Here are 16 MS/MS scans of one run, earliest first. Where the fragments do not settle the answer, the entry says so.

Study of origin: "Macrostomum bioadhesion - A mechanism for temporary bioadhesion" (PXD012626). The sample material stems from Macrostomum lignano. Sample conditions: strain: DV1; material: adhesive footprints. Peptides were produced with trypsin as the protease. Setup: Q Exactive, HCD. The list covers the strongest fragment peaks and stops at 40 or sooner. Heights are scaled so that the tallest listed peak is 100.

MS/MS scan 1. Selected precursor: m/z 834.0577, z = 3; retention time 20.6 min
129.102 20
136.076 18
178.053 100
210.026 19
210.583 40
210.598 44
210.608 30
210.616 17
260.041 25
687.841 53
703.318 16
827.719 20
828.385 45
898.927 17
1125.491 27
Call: YNRYGQVEDVRC[Carbamidomethyl]QKPC[Carbamidomethyl]QGNK with an M+1 precursor
Conf.: weak, 60%
Peak labels: y1-H2O = 129.102 | immonium Y = 136.076 | y11++ = 687.841 | y6 = 703.318 | precursor-H2O+++ = 827.719 | b14++ = 898.927 | b9 = 1125.491

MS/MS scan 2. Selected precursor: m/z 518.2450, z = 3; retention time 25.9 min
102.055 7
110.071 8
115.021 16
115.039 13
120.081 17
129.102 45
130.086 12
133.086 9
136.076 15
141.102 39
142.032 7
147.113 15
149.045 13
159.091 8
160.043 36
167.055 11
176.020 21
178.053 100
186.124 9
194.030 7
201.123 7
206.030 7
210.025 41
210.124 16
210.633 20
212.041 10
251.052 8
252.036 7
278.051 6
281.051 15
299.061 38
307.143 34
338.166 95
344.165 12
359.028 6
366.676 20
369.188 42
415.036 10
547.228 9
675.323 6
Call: [Carbamidomethyl]-KWYEVDPRDC[Carbamidomethyl]K
Conf.: very weak, 15%
Runners-up: K[Carbamidomethyl]WYEVDPRDC[Carbamidomethyl]K - very weak, 10%; KWYEVD[Carbamidomethyl]PRDC[Carbamidomethyl]K - very weak, 5%
Same sequence; the site is what is uncertain.
Peak labels, taking the likeliest candidate: immonium E = 102.055 | y1-H2O = 129.102 | y1-NH3 = 130.086 | immonium Y = 136.076 | y1 = 147.113 | immonium W = 159.091 | b1 = 186.124 | y2 = 307.143 | y5++ = 338.166 | int. DPR = 369.188 | y5 = 675.323

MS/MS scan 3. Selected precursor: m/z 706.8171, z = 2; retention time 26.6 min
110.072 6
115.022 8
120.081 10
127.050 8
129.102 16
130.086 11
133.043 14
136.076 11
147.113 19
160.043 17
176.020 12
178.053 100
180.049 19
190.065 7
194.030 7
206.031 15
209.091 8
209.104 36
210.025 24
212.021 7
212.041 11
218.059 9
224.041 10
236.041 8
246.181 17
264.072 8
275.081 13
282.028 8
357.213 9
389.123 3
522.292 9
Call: C[Carbamidomethyl]GGNSNNSVFEVK with an M+1 precursor
Conf.: very strong, 99%
Theoretical neutral mass: 1410.6198 Da
Matched intensity: 30%
Peak labels: immonium F = 120.081 | y1-H2O = 129.102 | y1-NH3 = 130.086 | a1 = 133.043 | y1 = 147.113 | a2 = 190.065 | b2 = 218.059 | y2 = 246.181 | b3 = 275.081 | y3-H2O = 357.213 | b4 = 389.123 | y4 = 522.292

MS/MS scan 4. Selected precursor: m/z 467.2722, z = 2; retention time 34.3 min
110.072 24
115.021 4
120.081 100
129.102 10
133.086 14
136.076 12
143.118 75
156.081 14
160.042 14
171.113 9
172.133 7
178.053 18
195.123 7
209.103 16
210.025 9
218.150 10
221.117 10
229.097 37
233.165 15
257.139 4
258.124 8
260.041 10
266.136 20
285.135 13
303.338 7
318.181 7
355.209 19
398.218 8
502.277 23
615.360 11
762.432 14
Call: GLFLFHAK with an M+1 precursor
Conf.: very strong, 99%
Theoretical neutral mass: 931.5280 Da
Matched intensity: 62%
Peak labels: immonium H = 110.072 | immonium F = 120.081 | y1-H2O = 129.102 | a2 = 143.118 | b2 = 171.113 | int. HA = 209.103 | y2 = 218.150 | int. FH-CO = 257.139 | int. FH = 285.135 | b3 = 318.181 | y3 = 355.209 | int. LFH = 398.218 | y4 = 502.277 | y5 = 615.360 | y6 = 762.432

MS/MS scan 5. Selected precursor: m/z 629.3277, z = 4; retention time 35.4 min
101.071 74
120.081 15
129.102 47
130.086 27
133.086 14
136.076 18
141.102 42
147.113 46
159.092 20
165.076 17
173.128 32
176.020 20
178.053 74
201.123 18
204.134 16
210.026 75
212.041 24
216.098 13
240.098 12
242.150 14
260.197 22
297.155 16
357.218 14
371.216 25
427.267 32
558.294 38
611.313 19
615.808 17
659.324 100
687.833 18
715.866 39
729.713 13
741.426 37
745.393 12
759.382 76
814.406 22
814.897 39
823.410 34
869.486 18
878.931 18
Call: [Carbamidomethyl]-KQISNLQQSISDAEQRGENALK
Conf.: very weak, 30%
Runners-up: K[Carbamidomethyl]QISNLQQSISDAEQRGENALK - very weak, 5%
Same sequence; the site is what is uncertain.
Peak labels, taking the likeliest candidate: immonium Q = 101.071 | y1-H2O = 129.102 | y1-NH3 = 130.086 | y1 = 147.113 | int. IS-CO = 173.128 | int. IS = 201.123 | int. QS = 216.098 | int. QI = 242.150 | y2 = 260.197 | b2-NH3 = 297.155 | b6++ = 371.216 | b3 = 427.267 | y10++ = 558.294 | b5-NH3 = 611.313 | y11++ = 615.808 | y12++ = 659.324 | y13++ = 715.866 | b6 = 741.426 | y14++ = 759.382 | y15-H2O++ = 814.406 | y15-NH3++ = 814.897 | y15++ = 823.410 | b7 = 869.486 | y16-NH3++ = 878.931

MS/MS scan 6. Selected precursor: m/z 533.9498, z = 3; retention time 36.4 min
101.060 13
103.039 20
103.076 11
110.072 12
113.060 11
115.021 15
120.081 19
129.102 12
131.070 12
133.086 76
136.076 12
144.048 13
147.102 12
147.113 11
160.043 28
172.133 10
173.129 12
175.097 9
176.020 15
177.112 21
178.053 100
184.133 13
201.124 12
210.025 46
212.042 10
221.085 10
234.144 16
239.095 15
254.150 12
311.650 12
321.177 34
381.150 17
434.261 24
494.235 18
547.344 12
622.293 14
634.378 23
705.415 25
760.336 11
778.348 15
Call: [Carbamidomethyl]-DAHLQSSVASLLSSK
Conf.: very weak, 35%
Runners-up: DAH[Carbamidomethyl]LQSSVASLLSSK - very weak, 35%
Same sequence; the site is what is uncertain.
Peak labels, taking the likeliest candidate: immonium H = 110.072 | y1-H2O = 129.102 | y1 = 147.113 | y2 = 234.144 | b5++ = 311.650 | y3 = 321.177 | b3 = 381.150 | y4 = 434.261 | b4 = 494.235 | y5 = 547.344 | b5 = 622.293 | y6 = 634.378 | y7 = 705.415 | b7-H2O = 778.348

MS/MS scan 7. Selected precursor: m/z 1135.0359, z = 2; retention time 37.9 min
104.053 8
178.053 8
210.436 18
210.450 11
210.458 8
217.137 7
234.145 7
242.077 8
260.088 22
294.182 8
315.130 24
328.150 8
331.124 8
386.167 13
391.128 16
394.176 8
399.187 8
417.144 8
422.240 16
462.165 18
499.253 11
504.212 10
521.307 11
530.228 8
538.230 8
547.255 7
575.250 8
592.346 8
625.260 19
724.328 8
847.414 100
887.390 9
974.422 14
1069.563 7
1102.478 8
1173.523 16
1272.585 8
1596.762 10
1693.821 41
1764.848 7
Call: GSDMIAPPVQVAQSYVSGSC[Carbamidomethyl]SK with an M+1 precursor
Conf.: very strong, 99%
Theoretical neutral mass: 2267.0562 Da
Matched intensity: 70%
Peak labels: immonium M = 104.053 | y2 = 234.145 | b3-H2O = 242.077 | b3 = 260.088 | int. PPV = 294.182 | b4 = 391.128 | y3 = 394.176 | int. PPVQ = 422.240 | b5 = 504.212 | int. PPVQV = 521.307 | y5 = 538.230 | a6 = 547.255 | b6 = 575.250 | int. PPVQVA = 592.346 | y6 = 625.260 | y7 = 724.328 | y16++ = 847.414 | y8 = 887.390 | y9 = 974.422 | y10 = 1102.478 | y11 = 1173.523 | y12 = 1272.585 | y15 = 1596.762 | y16 = 1693.821 | y17 = 1764.848

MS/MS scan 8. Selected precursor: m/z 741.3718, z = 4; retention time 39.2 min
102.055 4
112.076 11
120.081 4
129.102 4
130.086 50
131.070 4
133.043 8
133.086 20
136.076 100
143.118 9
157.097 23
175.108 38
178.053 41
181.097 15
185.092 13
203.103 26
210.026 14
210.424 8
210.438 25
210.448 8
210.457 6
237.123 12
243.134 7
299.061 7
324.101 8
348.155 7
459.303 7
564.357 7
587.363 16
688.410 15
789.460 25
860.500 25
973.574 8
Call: TTYC[Carbamidomethyl]GAGWRNSVYATGLELATTGAGVRK with an M+2 precursor
Conf.: strong, 85%
Runners-up: TTYC[Carbamidomethyl]GAGWRN[Deamidated]SVYATGLELATTGAGVRK with an M+1 precursor - very weak, 5%
A deamidated peptide is hard to tell from a heavier isotope of the unmodified one.
Theoretical neutral mass: 2959.4610 Da
Matched intensity: 67%
Peak labels, taking the likeliest candidate: immonium E = 102.055 | y1-H2O = 129.102 | y1-NH3 = 130.086 | immonium C(cam) = 133.043 | immonium Y = 136.076 | int. GV = 157.097 | a2 = 175.108 | b2-H2O = 185.092 | b2 = 203.103 | int. LE = 243.134 | int. YC[Carbamidomethyl] = 324.101 | b3-H2O = 348.155 | y4 = 459.303 | y6 = 587.363 | y7 = 688.410 | y8 = 789.460 | y9 = 860.500 | y10 = 973.574

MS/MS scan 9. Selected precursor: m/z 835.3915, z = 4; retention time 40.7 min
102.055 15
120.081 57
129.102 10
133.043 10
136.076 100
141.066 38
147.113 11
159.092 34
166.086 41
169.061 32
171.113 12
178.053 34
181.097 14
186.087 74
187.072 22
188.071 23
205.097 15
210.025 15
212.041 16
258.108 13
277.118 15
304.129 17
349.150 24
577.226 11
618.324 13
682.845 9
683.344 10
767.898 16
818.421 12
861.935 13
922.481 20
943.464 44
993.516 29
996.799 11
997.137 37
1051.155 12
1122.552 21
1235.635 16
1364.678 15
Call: ANYC[Carbamidomethyl]GNSWRNDIYSTGIELEASTC[Carbamidomethyl]RLGTK with an M+2 precursor
Conf.: strong, 90%
Theoretical neutral mass: 3335.5299 Da
Matched intensity: 65%
Peak labels: immonium E = 102.055 | y1-H2O = 129.102 | immonium C(cam) = 133.043 | immonium Y = 136.076 | y1 = 147.113 | immonium W = 159.092 | b2-NH3 = 169.061 | int. GI = 171.113 | b2 = 186.087 | b3 = 349.150 | y11++ = 618.324 | y12++ = 682.845 | y12++ isotope = 683.344 | y14++ = 767.898 | y15++ = 818.421 | y16++ = 861.935 | y8 = 922.481 | y17++ = 943.464 | y9 = 993.516 | y26+++ = 996.799 | y26+++ isotope = 997.137 | y27+++ = 1051.155 | y10 = 1122.552 | y11 = 1235.635 | y12 = 1364.678

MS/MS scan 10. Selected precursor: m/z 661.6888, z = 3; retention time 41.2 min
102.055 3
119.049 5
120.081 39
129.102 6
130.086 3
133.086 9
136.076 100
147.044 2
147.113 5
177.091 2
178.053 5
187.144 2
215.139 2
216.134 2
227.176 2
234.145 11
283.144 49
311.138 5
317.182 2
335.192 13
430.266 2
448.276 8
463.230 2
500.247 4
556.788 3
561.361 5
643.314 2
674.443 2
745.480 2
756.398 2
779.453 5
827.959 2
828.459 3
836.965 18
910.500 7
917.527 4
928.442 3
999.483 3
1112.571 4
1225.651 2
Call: YFN[Deamidated]GQRSVLGDALILTSK
Conf.: very strong, 98%
Theoretical neutral mass: 1982.0473 Da
Matched intensity: 86%
Peak labels: immonium F = 120.081 | y1-H2O = 129.102 | y1-NH3 = 130.086 | immonium Y = 136.076 | y1 = 147.113 | int. LT-CO = 187.144 | int. LT = 215.139 | y2-H2O = 216.134 | int. LI = 227.176 | y2 = 234.145 | a2 = 283.144 | b2 = 311.138 | y3-H2O = 317.182 | y3 = 335.192 | y4-H2O = 430.266 | y4 = 448.276 | y5 = 561.361 | y6 = 674.443 | y7 = 745.480 | y15++ = 779.453 | y16-H2O++ = 827.959 | y16-H2O++ isotope = 828.459 | y16++ = 836.965 | y17++ = 910.500 | y9 = 917.527

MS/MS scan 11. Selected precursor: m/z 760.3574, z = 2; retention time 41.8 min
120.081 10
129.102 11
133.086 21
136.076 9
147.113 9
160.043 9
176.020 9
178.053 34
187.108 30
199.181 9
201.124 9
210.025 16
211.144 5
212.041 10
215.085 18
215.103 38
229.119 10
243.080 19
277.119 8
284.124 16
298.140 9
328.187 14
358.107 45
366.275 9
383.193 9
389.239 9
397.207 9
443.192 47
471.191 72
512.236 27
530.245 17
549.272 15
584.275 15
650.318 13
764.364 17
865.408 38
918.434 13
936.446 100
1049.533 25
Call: C[Pyro-carbamidomethyl]VDLIATNTC[Carbamidomethyl]LEK
Conf.: moderate, 75%
Peak labels: y1-H2O = 129.102 | y1 = 147.113 | int. VD-CO = 187.108 | int. DL-CO = 201.124 | a2 = 215.085 | int. VD = 215.103 | int. DL = 229.119 | b2 = 243.080 | int. VDL = 328.187 | b3 = 358.107 | y3 = 389.239 | a4 = 443.192 | b4 = 471.191 | y4 = 549.272 | b5 = 584.275 | y5 = 650.318 | y6 = 764.364 | y7 = 865.408 | y8-H2O = 918.434 | y8 = 936.446 | y9 = 1049.533

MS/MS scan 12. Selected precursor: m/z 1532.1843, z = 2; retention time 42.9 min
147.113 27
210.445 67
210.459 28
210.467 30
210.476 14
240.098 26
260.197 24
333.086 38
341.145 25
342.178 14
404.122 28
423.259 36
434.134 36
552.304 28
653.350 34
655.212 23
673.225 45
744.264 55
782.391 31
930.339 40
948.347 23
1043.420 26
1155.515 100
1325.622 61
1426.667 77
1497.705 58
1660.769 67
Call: EQTC[Carbamidomethyl]GDAWLNNIYATGIGSNDETEYIK with an M+1 precursor
Conf.: moderate, 75%
Runners-up: EQTC[Carbamidomethyl]GDAWLNN[Deamidated]IYATGIGSNDETEYIK - very weak, 5%; EQTC[Carbamidomethyl]GDAWLN[Deamidated]NIYATGIGSNDETEYIK - very weak, 5%
A deamidated peptide is hard to tell from a heavier isotope of the unmodified one.
Peak labels, taking the likeliest candidate: y1 = 147.113 | b2-H2O = 240.098 | y2 = 260.197 | int. C[Carbamidomethyl]GD = 333.086 | b3-H2O = 341.145 | int. LNN = 342.178 | int. C[Carbamidomethyl]GDA = 404.122 | y3 = 423.259 | int. TC[Carbamidomethyl]GD = 434.134 | y4 = 552.304 | y5 = 653.350 | b6-H2O = 673.225 | b7-H2O = 744.264 | y6 = 782.391 | b8-H2O = 930.339 | b8 = 948.347 | b9-H2O = 1043.420 | y10 = 1155.515 | y12 = 1325.622 | y13 = 1426.667 | y14 = 1497.705 | y15 = 1660.769

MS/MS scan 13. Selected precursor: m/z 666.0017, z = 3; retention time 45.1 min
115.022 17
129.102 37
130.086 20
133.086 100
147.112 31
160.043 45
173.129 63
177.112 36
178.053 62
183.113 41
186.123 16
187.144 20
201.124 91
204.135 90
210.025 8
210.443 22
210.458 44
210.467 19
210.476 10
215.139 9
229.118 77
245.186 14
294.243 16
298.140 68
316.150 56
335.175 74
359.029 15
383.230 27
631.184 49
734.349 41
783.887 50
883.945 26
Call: LDSIVSSVVREVC[Carbamidomethyl]TDMGK with an M+1 precursor
Conf.: strong, 90%
Theoretical neutral mass: 1993.9813 Da
Matched intensity: 52%
Peak labels: y1-H2O = 129.102 | y1-NH3 = 130.086 | y1 = 147.112 | y2-H2O = 186.123 | a2 = 201.124 | y2 = 204.135 | b2 = 229.118 | b3-H2O = 298.140 | b3 = 316.150 | y3 = 335.175 | y13++ = 734.349 | y14++ = 783.887 | y16++ = 883.945

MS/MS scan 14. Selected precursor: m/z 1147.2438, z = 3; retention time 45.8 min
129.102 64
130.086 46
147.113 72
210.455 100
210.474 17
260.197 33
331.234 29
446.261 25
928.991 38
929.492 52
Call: SVIWNFIRPIRASSGGDC[Carbamidomethyl]PEYSLSGIEDALK with an M+2 precursor
Conf.: weak, 60%
Peak labels: y1-H2O = 129.102 | y1-NH3 = 130.086 | y1 = 147.113 | y2 = 260.197 | y3 = 331.234 | y4 = 446.261 | b17++ = 928.991 | b17++ isotope = 929.492

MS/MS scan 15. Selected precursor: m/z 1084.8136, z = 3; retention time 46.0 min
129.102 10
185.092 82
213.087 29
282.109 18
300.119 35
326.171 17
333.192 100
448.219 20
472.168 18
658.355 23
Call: DPSDGDNENINFARVVC[Carbamidomethyl]SEIC[Carbamidomethyl]NSPIDWK with an M+1 precursor
Conf.: very weak, 20%
Runners-up: DPSDGDNEN[Deamidated]INFARVVC[Carbamidomethyl]SEIC[Carbamidomethyl]NSPIDWK - very weak, 10%; DPSDGDN[Deamidated]ENINFARVVC[Carbamidomethyl]SEIC[Carbamidomethyl]NSPIDWK - very weak, 10%; DPSDGDNENIN[Deamidated]FARVVC[Carbamidomethyl]SEIC[Carbamidomethyl]NSPIDWK - very weak, 10%
A deamidated peptide is hard to tell from a heavier isotope of the unmodified one.
Peak labels, taking the likeliest candidate: y1-H2O = 129.102 | a2 = 185.092 | b2 = 213.087 | b3-H2O = 282.109 | b3 = 300.119 | int. PID = 326.171 | y2 = 333.192 | y3 = 448.219 | b5 = 472.168 | y5 = 658.355

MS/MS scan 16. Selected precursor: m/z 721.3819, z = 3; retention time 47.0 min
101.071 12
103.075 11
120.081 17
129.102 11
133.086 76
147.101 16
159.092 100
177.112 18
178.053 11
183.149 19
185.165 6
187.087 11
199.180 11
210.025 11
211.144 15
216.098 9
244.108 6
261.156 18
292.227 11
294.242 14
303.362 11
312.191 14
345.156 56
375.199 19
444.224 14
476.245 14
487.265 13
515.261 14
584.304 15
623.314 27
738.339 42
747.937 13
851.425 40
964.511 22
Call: TGWVAPLTGSQVIIDFTNGGK with an M+1 precursor
Conf.: very strong, 99%
Theoretical neutral mass: 2160.1215 Da
Matched intensity: 69%
Peak labels: immonium Q = 101.071 | immonium F = 120.081 | y1-H2O = 129.102 | immonium W = 159.092 | int. PL-CO = 183.149 | int. PL = 211.144 | int. SQ = 216.098 | int. GW = 244.108 | y3 = 261.156 | int. PLT = 312.191 | b3 = 345.156 | y4 = 375.199 | b4 = 444.224 | y5 = 476.245 | a5 = 487.265 | b5 = 515.261 | int. PLTGSQ = 584.304 | y6 = 623.314 | y7 = 738.339 | y8 = 851.425 | y9 = 964.511